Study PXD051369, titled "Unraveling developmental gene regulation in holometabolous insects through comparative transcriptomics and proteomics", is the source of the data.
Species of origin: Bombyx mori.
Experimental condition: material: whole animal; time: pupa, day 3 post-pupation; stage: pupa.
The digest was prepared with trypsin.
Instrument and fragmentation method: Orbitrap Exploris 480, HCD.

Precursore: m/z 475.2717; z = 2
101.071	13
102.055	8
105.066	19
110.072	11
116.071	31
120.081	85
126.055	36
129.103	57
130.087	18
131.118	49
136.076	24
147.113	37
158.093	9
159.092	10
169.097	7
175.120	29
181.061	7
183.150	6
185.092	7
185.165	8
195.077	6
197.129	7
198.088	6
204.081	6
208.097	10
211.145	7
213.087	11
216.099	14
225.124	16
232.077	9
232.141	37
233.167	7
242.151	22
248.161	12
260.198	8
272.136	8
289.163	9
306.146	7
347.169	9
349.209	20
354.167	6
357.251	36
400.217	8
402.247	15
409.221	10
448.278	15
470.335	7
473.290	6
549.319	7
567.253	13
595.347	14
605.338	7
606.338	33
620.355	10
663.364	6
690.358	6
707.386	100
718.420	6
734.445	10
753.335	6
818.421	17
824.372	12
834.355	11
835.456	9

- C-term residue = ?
  K, that is, lysine.

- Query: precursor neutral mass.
  948.529 Da. Working: subtract the proton mass 1.00728 from the m/z, then multiply by 2.

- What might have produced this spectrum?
  #1 SQTYIPLK, probability 90%

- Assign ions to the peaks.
  147.113 y(1)
260.198 y(2)
357.251 y(3)
470.335 y(4)
734.445 y(6)
216.099 b(2)
129.103 y(1)-H2O
130.087 y(1)-NH3
198.088 b(2)-H2O
101.071 Imm-Q
136.076 Imm-Y
Looks chimeric with: LQTGFLNR (2+), giving y(1) 175.120, b(2) 242.151, y(2) 289.163, y(3) 402.247, y(4) 549.319, y(5) 606.338, y(6) 707.386